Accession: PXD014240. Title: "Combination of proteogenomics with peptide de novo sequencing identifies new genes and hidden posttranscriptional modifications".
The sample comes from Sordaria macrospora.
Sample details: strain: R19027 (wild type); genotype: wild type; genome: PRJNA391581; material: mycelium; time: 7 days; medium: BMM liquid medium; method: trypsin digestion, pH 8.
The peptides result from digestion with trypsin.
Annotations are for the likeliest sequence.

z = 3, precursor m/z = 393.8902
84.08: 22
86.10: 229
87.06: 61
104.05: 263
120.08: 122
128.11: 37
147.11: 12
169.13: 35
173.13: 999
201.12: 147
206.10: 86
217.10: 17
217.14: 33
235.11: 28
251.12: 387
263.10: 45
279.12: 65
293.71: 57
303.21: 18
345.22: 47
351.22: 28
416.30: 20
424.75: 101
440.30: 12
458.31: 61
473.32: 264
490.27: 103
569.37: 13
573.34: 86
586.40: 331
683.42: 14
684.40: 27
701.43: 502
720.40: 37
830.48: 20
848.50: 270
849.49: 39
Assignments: [(84.08, "immonium K-NH3"), (86.10, "immonium L/I"), (104.05, "immonium M"), (120.08, "immonium F"), (147.11, "y1"), (173.13, "a2"), (201.12, "b2"), (235.11, "internal FD-CO"), (251.12, "internal MF-CO"), (263.10, "internal FD"), (279.12, "internal MF"), (293.71, "y5^2"), (303.21, "y2"), (351.22, "y6^2"), (416.30, "y3"), (424.75, "y7^2"), (440.30, "internal LGLR"), (473.32, "y4"), (490.27, "y8^2"), (569.37, "y5-NH3"), (586.40, "y5"), (683.42, "y6-H2O"), (684.40, "y6-NH3"), (701.43, "y6"), (830.48, "y7-H2O"), (848.50, "y7")]
Peptide: SLMFDLGLRK (very strong)
Modifications: none
Error: +0.5 ppm
Bonds covered: 8 of 9
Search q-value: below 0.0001
Source protein: Metallo-beta-lactamase domain-containing protein (SMACR_07719, A0A8S8ZB48)
Species: Sordaria macrospora
Residues whose order the peaks leave open: S1-L2